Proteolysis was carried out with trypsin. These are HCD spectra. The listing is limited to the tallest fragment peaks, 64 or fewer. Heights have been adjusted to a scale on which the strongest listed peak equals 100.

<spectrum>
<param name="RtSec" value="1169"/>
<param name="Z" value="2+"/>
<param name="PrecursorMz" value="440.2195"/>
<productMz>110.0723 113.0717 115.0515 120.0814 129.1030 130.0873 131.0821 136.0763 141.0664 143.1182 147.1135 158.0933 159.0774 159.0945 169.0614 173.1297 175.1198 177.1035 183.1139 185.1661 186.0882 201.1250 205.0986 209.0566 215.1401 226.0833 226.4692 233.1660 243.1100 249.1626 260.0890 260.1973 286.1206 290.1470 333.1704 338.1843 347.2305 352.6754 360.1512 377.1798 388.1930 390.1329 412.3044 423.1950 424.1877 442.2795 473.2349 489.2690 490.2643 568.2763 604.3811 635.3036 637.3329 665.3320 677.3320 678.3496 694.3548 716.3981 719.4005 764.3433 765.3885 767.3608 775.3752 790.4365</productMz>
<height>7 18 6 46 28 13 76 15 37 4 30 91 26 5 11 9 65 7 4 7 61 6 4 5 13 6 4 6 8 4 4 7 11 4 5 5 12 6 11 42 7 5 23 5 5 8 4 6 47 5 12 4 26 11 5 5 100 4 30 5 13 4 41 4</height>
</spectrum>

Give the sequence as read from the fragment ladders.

The precursor sits at m/z 440.2195 with charge 2+, so the neutral mass is 878.424 Da.

y-ion series, C-terminus onward, starting at 19.018 (water plus a proton):
y1 175.1198: +156.1020 = R
y2 290.1470: +115.0272 = D
y3 377.1798: +87.0328 = S
y4 490.2643: +113.0845 = L/I
y5 637.3329: +147.0686 = F
y6 694.3548: +57.0219 = G
y7 765.3885: +71.0337 = A
Whole peptide (MH+) minus the last y ion: 114.04 = N

b-ion ladder, read starting at the N-terminus, from a single proton (1.007):
b2 186.0882: +185.0809 = possibly A + N, or G + Q
b3 243.1100: +57.0218 = G

The peptide in the match is NAGFISDR, at 878.425 Da by calculation. Telling L from I takes more than these masses.

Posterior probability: 99%
Labelled peaks:
mz,ion
694.3548,y6
158.0933,a2
175.1198,y1
186.0882,b2
490.2643,y4
120.0814,imm(F)
377.1798,y3
637.3329,y5
765.3885,y7
360.1512,y3-NH3
169.0614,b2-NH3
173.1297,IS-CO internal
243.1100,b3
177.1035,GF-CO internal
226.0833,b3-NH3
201.1250,IS internal
677.3320,y6-NH3
159.0945,a2 isotope
205.0986,GF internal
183.1139,IS-H2O internal
290.1470,y2
473.2349,y4-NH3